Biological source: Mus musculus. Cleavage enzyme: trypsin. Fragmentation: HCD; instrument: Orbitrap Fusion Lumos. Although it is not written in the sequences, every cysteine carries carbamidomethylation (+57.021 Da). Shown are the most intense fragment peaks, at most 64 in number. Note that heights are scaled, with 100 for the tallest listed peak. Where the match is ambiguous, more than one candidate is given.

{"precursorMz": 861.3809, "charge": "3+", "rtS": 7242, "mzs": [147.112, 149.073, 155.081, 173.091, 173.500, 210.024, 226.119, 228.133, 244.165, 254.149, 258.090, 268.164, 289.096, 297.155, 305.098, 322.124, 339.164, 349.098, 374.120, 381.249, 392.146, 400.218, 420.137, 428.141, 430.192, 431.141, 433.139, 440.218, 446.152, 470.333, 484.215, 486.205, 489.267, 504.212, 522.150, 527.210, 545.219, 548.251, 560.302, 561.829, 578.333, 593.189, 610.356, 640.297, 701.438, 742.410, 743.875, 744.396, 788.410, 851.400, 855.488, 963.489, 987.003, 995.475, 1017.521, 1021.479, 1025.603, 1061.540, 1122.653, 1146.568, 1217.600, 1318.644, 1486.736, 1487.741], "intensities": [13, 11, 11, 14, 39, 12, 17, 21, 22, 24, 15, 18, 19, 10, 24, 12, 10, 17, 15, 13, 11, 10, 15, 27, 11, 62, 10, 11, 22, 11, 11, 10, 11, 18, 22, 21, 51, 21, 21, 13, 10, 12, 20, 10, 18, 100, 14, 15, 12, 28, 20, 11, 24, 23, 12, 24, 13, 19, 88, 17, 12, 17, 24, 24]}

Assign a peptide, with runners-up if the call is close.
  (+42.01)-MMCGAPSATM(+15.99)PATAETQEVADQVK, very high

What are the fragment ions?
147.112	y1
305.098	b2
489.267	y4
522.150	b4
560.302	y5
593.189	b5
743.875	y14(2+)
788.410	y7
995.475	y19(2+)
1017.521	y9
1146.568	y10
1217.600	y11
1318.644	y12
1486.736	y14
1487.741	y14 13C
Likely also present: ATVQPLPQAAGPSNQPGLLPSVSQPK, 3+, precursor 861.47. Ions: b2 173.091, y2 244.165, b4 400.218, b6 610.356, y7 742.410, y8 855.488, y10 1025.603, y11 1122.653